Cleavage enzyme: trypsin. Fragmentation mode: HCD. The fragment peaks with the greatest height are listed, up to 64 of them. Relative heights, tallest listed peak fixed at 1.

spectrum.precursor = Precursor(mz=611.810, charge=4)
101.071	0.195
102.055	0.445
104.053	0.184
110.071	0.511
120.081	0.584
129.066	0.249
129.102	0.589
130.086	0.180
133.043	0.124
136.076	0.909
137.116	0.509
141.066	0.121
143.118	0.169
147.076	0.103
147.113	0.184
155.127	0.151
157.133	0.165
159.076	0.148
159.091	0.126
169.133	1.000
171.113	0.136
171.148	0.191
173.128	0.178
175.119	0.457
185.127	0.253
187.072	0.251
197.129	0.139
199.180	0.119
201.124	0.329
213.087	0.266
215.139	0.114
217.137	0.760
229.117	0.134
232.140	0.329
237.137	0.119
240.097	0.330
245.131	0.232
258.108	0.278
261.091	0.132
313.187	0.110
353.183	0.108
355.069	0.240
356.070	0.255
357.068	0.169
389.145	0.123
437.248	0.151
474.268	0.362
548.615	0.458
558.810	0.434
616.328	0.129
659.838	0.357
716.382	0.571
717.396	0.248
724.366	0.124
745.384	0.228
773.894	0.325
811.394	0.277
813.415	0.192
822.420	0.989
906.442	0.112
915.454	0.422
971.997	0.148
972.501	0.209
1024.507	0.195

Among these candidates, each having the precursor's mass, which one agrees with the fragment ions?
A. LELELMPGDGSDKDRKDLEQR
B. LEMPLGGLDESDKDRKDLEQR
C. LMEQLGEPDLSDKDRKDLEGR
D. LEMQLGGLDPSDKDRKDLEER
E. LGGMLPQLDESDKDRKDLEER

Option C, LMEQLGEPDLSDKDRKDLEGR.

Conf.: high, 99%
Peak annotations: {"101.071": "imm. Q", "102.055": "imm. E", "104.053": "imm. M", "175.119": "y1", "217.137": "a2", "232.140": "y2", "245.131": "b2", "437.248": "y7²⁺", "474.268": "y4", "548.615": "y14³⁺", "558.810": "y9²⁺", "616.328": "y10²⁺", "659.838": "y11²⁺", "716.382": "y12²⁺", "773.894": "y13²⁺", "813.415": "y14-H2O²⁺", "822.420": "y14²⁺", "906.442": "y16-H2O²⁺", "915.454": "y16²⁺", "971.997": "y17²⁺", "972.501": "y17²⁺ iso1"}